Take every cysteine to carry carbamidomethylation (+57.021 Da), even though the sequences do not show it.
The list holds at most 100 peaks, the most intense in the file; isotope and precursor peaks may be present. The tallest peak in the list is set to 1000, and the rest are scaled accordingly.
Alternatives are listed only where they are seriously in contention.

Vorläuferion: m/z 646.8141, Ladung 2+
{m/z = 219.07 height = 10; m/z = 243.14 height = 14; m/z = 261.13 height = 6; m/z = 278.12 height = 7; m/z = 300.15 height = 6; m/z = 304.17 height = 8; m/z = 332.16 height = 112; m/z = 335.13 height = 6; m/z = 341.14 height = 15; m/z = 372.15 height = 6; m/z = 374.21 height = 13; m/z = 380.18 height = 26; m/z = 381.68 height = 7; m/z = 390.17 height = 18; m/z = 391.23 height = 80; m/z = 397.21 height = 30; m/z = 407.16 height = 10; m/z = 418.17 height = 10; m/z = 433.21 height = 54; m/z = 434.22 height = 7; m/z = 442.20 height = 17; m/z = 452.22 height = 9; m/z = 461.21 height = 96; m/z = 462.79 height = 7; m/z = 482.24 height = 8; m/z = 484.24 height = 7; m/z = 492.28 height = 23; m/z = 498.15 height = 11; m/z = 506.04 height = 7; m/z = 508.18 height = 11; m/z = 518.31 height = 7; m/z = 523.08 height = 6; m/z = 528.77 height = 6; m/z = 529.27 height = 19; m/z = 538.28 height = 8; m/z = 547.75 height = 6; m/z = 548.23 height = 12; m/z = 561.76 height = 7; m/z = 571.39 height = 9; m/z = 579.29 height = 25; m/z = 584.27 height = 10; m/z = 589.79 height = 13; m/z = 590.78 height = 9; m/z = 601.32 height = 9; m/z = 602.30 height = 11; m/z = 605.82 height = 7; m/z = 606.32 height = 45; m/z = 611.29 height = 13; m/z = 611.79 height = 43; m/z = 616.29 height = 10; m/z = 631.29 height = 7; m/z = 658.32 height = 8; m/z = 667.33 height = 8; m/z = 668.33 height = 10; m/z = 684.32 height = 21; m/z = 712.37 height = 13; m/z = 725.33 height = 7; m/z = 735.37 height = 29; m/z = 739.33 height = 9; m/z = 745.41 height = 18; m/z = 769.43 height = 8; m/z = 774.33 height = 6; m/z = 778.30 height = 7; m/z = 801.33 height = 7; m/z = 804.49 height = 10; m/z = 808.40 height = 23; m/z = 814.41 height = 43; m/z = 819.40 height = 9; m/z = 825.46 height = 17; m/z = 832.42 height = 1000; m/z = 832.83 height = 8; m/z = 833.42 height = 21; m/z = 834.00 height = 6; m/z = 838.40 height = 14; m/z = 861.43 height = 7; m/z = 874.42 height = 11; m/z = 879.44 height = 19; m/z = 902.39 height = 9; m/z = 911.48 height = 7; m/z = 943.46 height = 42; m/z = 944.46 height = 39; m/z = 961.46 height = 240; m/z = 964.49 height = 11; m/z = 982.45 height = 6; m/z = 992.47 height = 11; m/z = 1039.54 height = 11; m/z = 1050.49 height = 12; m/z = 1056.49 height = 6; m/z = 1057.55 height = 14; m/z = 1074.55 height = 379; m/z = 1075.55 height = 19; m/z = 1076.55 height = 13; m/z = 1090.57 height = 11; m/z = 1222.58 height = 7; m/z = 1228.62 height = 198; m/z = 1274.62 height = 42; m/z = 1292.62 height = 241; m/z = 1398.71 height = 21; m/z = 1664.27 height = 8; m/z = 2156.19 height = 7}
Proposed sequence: AM(+15.99)LEPENTPFK
Probability: 99%
Competing matches: nothing close
Mods: oxidation on M2; Precursor error: +1.4 ppm; Intensity explained: 73%; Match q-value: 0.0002; Source protein: DmX-like protein 2 (Dmxl2, Q8BPN8); Residues: 2588-2598; Protein's organism: Mus musculus; Order not fixed by the main ion series: P9-K11
Annotated peaks: y7 at 832.42; y9 at 1074.55; precursor at 1292.62; y8 at 961.46; b3 at 332.16; b4 at 461.21; y3 at 391.23; a4 at 433.21; y5 at 606.32; y7-H2O at 814.41; y8-H2O at 943.46; y8-H2O M+1 at 944.46; b4-CH4SO at 397.21; y6 at 735.37; y10-CH4SO²⁺ at 579.29; y4 at 492.28; y7 M+1 at 833.42; y9-NH3²⁺ at 529.27; y9 M+1 at 1075.55; PEN internal at 341.14; b8-CH4SO at 838.40; y9 M+2 at 1076.55; y3-NH3 at 374.21; y10²⁺ at 611.29; b8 at 902.39; a3 at 304.17; a4 M+1 at 434.22; y9-H2O²⁺ at 528.77; M(+15.99)L internal at 261.13

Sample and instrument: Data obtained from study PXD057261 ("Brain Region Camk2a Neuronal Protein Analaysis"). In terms of species, the sample is from Mus musculus. Conditions of this sample: extract: BONCAT-labelled protein enrichment (DBCO beads). Proteins were subjected to digestion with trypsin. Measurements were performed with timsTOF Pro as the instrument.